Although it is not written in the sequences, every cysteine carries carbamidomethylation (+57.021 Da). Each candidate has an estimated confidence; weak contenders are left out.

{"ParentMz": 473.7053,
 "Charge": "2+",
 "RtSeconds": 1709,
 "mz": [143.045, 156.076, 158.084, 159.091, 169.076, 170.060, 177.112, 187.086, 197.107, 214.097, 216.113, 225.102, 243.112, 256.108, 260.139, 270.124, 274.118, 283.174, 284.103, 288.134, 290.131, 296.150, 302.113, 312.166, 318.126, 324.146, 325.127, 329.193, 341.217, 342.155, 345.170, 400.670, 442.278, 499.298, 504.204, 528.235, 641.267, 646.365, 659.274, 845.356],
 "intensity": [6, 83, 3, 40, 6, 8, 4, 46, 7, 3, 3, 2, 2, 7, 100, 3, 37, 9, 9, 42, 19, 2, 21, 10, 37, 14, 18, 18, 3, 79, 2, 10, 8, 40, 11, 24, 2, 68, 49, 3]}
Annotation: 156.08 is y1, 159.09 is imm W, 260.14 is a2, 270.12 is b2-18, 288.13 is b2, 290.13 is internal-WM-28, 318.13 is internal-WM, 324.15 is y2-18, 342.16 is y2, 504.20 is internal-WMW, 528.24 is y3, 641.27 is y4-18, 659.27 is y4, 845.36 is y5
Candidate: TWMWWH
Confidence: 0.99
Error: +0.5 ppm; Cleavages seen: 5 of 5; From protein: Protein arginine N-methyltransferase 5 (PRMT5, O14744); Protein positions: 185-190; Residues the ladder does not order: none

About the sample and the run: Species: Homo sapiens. Virotrap traps protein complexes inside HIV-1 GAG-based virus-like particles released from HEK293T cells, avoiding cell lysis. Particles were purified and analysed by LC-MS/MS for several GAG-bait fusions (A20 with and without TNF, FADD, MYD88, NEMO, RNF41, TANK) against 19 unrelated control experiments. Small-molecule targets were also trapped using a GAG-eDHFR bait with methotrexate-linked simvastatin, tamoxifen or reversine versus DMSO. The sample: strain: HEK293T; material: virus-like particles; genotype: GAG-unrelated bait (control). Fragmentation technique: HCD.